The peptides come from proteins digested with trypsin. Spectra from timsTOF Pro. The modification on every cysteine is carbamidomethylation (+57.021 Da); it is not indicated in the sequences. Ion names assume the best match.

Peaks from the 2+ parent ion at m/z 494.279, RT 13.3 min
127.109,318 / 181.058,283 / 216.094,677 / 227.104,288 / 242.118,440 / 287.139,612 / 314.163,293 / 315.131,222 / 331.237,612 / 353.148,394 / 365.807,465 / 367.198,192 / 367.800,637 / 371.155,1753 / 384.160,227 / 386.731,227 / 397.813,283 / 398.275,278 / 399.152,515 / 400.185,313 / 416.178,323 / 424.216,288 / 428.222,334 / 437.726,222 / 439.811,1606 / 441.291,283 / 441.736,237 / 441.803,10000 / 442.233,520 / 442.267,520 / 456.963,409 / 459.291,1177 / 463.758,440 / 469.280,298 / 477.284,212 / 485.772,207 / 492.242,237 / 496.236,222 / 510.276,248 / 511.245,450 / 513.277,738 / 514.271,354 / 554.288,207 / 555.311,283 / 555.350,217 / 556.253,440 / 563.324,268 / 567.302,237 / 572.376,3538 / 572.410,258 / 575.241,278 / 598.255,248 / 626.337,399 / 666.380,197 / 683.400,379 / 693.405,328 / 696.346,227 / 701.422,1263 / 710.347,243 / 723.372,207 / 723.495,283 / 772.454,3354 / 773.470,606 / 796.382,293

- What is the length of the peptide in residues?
  9 amino acid residues.

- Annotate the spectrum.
  216.09 is b2, 287.14 is b3, 315.13 is int NAE, 331.24 is y3, 386.73 is y7++, 399.15 is b4-NH3, 416.18 is b4, 442.27 is y4-NH3, 459.29 is y4, 485.77 is precursor-NH3++, 511.25 is b5-H2O, 555.35 is y5-NH3, 572.38 is y5, 683.40 is y6-H2O, 701.42 is y6, 710.35 is b7-H2O, 772.45 is y7

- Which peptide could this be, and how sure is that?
  * TNAEIQAIK (almost certain, 99%)

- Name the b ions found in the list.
  b2, b3 and b4.